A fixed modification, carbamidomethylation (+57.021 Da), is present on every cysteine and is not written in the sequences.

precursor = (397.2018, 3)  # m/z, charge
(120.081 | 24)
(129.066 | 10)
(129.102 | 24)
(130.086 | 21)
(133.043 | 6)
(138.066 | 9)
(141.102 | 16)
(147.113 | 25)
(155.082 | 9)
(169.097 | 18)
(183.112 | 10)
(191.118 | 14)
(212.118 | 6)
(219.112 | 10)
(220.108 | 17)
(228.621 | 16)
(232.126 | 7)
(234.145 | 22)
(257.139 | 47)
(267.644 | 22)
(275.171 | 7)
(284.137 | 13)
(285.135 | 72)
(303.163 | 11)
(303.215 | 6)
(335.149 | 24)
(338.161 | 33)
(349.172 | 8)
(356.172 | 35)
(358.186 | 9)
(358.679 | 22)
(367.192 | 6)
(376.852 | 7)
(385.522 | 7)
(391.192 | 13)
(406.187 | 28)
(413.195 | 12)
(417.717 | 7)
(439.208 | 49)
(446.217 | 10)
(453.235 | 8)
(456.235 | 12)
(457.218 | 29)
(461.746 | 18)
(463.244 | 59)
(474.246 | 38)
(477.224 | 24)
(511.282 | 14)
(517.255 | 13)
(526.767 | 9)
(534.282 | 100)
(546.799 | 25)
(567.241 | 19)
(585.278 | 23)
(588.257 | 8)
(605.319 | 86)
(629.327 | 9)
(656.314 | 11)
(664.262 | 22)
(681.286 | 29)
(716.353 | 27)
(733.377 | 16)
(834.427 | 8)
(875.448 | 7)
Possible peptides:
1) HFATQAACRK [0.99]
Modified residues: only the fixed ones; Chemical formula: C50H80N18O14S; Calculated monoisotopic mass: 1188.5822 Da; Cleavages seen: 9 of 9; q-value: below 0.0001; Protein match: Zinc finger protein 613-like isoform X1 (LOC113494092, A0A7E5VIF8); Stretches of unproven order: none
Peak labels: 120.081 [imm F] | 129.102 [y1-H2O] | 130.086 [y1-NH3] | 133.043 [imm C(cam)] | 147.113 [y1] | 191.118 [int. FA-CO] | 219.112 [int. FA] | 220.108 [b4-H2O++] | 232.126 [y3++] | 257.139 [a2] | 267.644 [y4++] | 284.137 [b5-H2O++] | 285.135 [b2] | 303.163 [y5++] | 303.215 [y2] | 338.161 [b3-H2O] | 356.172 [b3] | 358.679 [y6-NH3++] | 367.192 [y6++] | 417.717 [y7++] | 439.208 [b4-H2O] | 446.217 [y3-NH3] | 453.235 [y8++] | 457.218 [b4] | 463.244 [y3] | 517.255 [y4-NH3] | 526.767 [y9++] | 534.282 [y4] | 585.278 [b5] | 605.319 [y5] | 656.314 [b6] | 716.353 [y6-NH3] | 733.377 [y6] | 834.427 [y7]

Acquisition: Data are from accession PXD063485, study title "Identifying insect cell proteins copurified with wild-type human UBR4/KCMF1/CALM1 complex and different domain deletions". The sample was obtained from Trichoplusia ni. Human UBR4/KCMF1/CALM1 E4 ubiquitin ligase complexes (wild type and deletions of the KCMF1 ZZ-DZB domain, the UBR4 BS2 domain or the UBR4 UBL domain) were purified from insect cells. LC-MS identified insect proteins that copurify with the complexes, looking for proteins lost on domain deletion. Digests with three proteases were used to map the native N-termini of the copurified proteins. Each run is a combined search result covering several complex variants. Sample details: strain: High Five cells; material: purified recombinant human UBR4/KCMF1/CALM1 complex with copurified insect proteins; extract: HisTrap affinity and size-exclusion purification. The protein sample was treated with trypsin for digestion. The spectra come from Orbitrap Exploris 480, and fragmentation was by HCD.